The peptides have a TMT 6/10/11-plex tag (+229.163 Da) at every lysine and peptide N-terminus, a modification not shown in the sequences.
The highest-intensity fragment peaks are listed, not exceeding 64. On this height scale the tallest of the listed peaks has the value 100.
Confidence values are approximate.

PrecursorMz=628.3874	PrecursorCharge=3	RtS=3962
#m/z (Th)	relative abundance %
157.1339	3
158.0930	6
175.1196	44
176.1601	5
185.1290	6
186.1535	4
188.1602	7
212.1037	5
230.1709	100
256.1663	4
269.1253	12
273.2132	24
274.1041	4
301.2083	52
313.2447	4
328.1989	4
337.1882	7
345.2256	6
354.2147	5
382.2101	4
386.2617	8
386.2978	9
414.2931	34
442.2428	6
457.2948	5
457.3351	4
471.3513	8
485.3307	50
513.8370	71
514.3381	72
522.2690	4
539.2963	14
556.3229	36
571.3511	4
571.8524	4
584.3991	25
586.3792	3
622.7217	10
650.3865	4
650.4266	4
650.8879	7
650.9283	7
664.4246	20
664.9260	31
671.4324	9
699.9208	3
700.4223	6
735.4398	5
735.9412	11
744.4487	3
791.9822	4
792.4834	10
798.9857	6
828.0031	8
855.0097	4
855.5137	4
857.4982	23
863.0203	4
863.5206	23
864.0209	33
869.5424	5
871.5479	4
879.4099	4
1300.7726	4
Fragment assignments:
175.1196,y(1) +R
345.2256,y(3) +GI
556.3229,y(5) +PN
457.2948,y(6)++ +K
513.8370,y(7)++ +L
571.3511,y(8)++ +D
650.3865,y(10)++ +SA
699.9208,y(11)++ +V
735.4398,y(12)++ +A
791.9822,y(13)++ +L
301.2083,b(1) +A
414.2931,b(2) +L
485.3307,b(3) +A
584.3991,b(4) +V
671.4324,b(5) +S
857.4982,b(7) +AD
664.4246,b(9)++ +LK
158.0930,y(1)-NH3
328.1989,y(3)-NH3
442.2428,y(4)-NH3
539.2963,y(5)-NH3
273.2132,a(1)
386.2978,a(2)
457.3351,a(3)
157.1339,internal LA-CO
185.1290,internal LA
212.1037,internal PN
269.1253,internal PNG
274.1041,internal SAD
382.2101,internal PNGI
471.3513,internal LK
586.3792,internal DLK
230.1709,whole tag
514.3381,y(7)++ isotope
571.8524,y(8)++ isotope
664.9260,b(9)++ isotope
700.4223,y(11)++ isotope
Likeliest peptide: ALAVSADLKPNGIR
Certainty: confident, 99%
Chemical formula: C78[13C]8H149N21[15N]2O23
Monoisotopic mass: 1882.1406 Da
Share of listed intensity explained: 78%
Backbone bonds with an ion: 11 of 13
Neutral mass: 1882.140 Da
Order not fixed by the main ion series: P10-N11, G12-I13

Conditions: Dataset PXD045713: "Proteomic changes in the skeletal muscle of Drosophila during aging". The biological material was derived from Drosophila melanogaster. The sample: run type: fraction series; strain: w1118; material: thorax (skeletal muscle), male; mixed conditions: age 1 week and 8 weeks; fraction: 6. Protein digestion was performed with trypsin. Spectra from Orbitrap Fusion, fragmentation method HCD.